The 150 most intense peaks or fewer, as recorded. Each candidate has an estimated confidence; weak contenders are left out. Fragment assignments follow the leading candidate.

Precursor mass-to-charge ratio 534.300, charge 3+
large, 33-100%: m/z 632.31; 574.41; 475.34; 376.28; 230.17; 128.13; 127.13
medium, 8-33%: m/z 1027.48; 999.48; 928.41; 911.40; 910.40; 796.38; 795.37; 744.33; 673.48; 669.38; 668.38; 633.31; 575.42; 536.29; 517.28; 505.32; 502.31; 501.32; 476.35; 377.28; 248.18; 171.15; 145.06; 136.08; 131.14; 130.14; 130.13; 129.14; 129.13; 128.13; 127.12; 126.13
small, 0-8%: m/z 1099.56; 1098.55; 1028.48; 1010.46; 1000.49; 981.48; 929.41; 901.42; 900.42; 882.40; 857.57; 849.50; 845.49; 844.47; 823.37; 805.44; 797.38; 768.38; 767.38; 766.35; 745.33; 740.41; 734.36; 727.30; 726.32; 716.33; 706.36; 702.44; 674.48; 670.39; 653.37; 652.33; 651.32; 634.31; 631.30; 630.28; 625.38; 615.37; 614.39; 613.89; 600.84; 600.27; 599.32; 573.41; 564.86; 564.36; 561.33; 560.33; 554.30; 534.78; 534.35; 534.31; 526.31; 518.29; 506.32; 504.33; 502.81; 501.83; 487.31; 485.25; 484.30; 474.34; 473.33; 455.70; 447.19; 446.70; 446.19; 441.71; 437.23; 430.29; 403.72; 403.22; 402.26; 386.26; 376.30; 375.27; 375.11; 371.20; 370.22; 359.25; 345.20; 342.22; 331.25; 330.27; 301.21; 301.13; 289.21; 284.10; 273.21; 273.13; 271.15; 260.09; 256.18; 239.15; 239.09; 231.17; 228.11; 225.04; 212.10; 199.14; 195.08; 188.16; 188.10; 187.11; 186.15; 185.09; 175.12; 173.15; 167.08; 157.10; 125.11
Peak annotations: 376.28 y1, 475.34 y2, 230.17 intact tag, 574.41 y3, 127.13 reporter, 128.13 reporter, 130.14 reporter, 128.13 reporter, 127.12 reporter, 130.13 reporter, 129.13 reporter, 910.40 b9-H2O, 126.13 reporter, 999.48 a10, 744.33 b7, 129.14 reporter, 131.14 reporter, 673.48 y4, 575.42 y3 13C, 928.41 b9, 476.35 y2 13C, 1027.48 b10, 377.28 y1 13C, 145.06 b2, 911.40 b9-H2O 13C, 171.15 int(VV-CO), 745.33 b7 13C, 630.28 b6, 260.09 b3, 1000.49 a10 13C, 716.33 a7, 370.22 int(VRN), 1028.48 b10 13C, 929.41 b9 13C, 455.70 b9-H2O²⁺, 900.42 a9, 375.11 b4, 231.17 intact tag 13C, 485.25 int(DVRN), 613.89 y9²⁺, 674.48 y4 13C, 167.08 int(PS-H2O), 823.37 b8-H2O, 187.11 int(SV), 185.09 int(PS), 727.30 b7-NH3, 359.25 y1-NH3, 157.10 int(PS-CO), 564.36 y8²⁺, 857.57 y6, 614.39 y9²⁺ 13C, 1010.46 b10-NH3, 371.20 int(DVR), 564.86 y8²⁺ 13C, 199.14 int(VV), 271.15 int(RN), 256.18 int(VR), 726.32 b7-H2O, 901.42 a9 13C, 212.10 int(NP)
Best hit: SGDDVRNPSVVVK(tmt) 99%
Molecular formula: C65[13C]4H118N19[15N]O23 | Matched intensity: 64% | Protein match: Collagen alpha-3(VI) chain (COL6A3, P12111) | Residues the ladder does not order: S1-G2, P8-S9

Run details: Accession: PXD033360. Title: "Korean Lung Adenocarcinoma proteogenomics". The sample analysed here came from Homo sapiens. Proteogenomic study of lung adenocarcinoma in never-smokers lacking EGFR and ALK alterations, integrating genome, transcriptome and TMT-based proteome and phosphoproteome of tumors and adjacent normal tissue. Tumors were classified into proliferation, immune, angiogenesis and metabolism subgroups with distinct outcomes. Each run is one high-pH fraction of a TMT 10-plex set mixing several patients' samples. The sample: material: lung tissue; clinical group: never-smoker lung adenocarcinoma without EGFR or ALK alteration; extract: tryptic peptides, high-pH reversed-phase fraction, global proteome; fraction: 20. Protease for the digest: trypsin. Which instrument and fragmentation? Q Exactive and HCD.